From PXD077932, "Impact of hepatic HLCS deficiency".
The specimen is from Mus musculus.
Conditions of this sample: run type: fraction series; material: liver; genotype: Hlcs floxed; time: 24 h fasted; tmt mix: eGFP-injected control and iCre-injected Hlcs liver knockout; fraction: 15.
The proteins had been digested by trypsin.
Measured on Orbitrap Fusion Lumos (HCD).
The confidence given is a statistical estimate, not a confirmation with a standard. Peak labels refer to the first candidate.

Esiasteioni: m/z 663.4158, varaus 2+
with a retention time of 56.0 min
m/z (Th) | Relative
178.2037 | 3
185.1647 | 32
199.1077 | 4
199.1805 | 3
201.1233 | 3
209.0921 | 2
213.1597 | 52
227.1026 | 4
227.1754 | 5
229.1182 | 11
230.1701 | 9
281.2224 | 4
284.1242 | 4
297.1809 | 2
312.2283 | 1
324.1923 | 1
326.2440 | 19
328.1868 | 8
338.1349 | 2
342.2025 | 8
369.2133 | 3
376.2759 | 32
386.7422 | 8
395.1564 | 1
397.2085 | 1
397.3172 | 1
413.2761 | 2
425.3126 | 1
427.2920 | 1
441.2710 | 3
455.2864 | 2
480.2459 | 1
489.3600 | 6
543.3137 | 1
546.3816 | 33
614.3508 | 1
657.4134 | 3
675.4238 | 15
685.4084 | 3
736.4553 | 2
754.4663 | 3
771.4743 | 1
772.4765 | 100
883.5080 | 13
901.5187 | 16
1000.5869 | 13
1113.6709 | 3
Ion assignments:
- y1 +K[TMT6plex], 376.2759
- y2 +I, 489.3600
- y3 +G, 546.3816
- y4 +E, 675.4238
- y5 +P, 772.4765
- y5++, 386.7422
- y6 +E, 901.5187
- y7 +V, 1000.5869
- y8 +I, 1113.6709
- b2 +VL, 213.1597
- b3 +I, 326.2440
- b4 +V, 425.3126
- y4-H2O, 657.4134
- y5-H2O, 754.4663
- y6-H2O, 883.5080
- a2, 185.1647
- a4, 397.3172
- EP-CO internal, 199.1077
- LI-CO internal, 199.1805
- VE-CO internal, 201.1233
- EP-H2O internal, 209.0921
- EP internal, 227.1026
- LI internal, 227.1754
- VE internal, 229.1182
- PEG internal, 284.1242
- IVE-H2O internal, 324.1923
- IVE internal, 342.2025
- PEGI internal, 397.2085
- LIVE internal, 455.2864
- tag ion, 230.1701
ID: VLIVEPEGIK[TMT6plex]
Posterior probability: 99%
Elemental formula: C59[13C]4H109N12[15N]O17
Calculated monoisotopic mass: 1324.8169 Da
Explained intensity: 91%
Bonds covered: 8 of 9
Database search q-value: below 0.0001